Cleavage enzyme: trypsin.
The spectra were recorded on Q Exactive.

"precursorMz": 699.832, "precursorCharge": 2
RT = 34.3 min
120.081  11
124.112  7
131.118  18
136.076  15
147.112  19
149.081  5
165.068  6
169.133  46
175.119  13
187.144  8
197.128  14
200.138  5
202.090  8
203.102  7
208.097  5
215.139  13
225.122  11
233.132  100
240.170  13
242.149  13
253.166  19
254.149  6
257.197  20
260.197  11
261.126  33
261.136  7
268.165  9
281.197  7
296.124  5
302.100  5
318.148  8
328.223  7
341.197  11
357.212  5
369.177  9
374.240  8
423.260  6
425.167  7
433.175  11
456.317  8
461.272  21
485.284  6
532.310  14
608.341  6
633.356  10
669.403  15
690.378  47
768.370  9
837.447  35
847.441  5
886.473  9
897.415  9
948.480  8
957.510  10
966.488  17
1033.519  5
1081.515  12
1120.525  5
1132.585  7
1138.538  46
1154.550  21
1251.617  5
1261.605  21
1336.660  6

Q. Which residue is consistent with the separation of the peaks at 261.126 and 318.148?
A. For a gap of 57.022, the match is glycine (G), with residue mass 57.021.

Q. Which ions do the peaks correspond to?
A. 147.112 y1+, 260.197 y2+, 374.240 y3+, 461.272 y4+, 532.310 y5+, 633.356 y6+, 690.378 y7+, 837.447 y8+, 966.488 y9+, 1081.515 y10+, 1138.538 y11+, 1251.617 y12+, 261.126 b2+, 318.148 b3+, 433.175 b4+, 357.212 y3-NH3+, 948.480 y9-H2O+, 1120.525 y11-H2O+, 197.128 b2-CH4SO+, 254.149 b3-CH4SO+, 369.177 b4-CH4SO+, 233.132 a2+, 302.100 internal-GDE, 120.081 Imm-F

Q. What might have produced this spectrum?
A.
* M(ox)LGDEFGTASNIK [99%]
Probably mixed in: LQSGLEC(cam)GGAYLK [z=2] - 242.149 b2+, 423.260 y3+, 608.341 y6+, 768.370 y7+, 897.415 y8+, 1154.550 y11+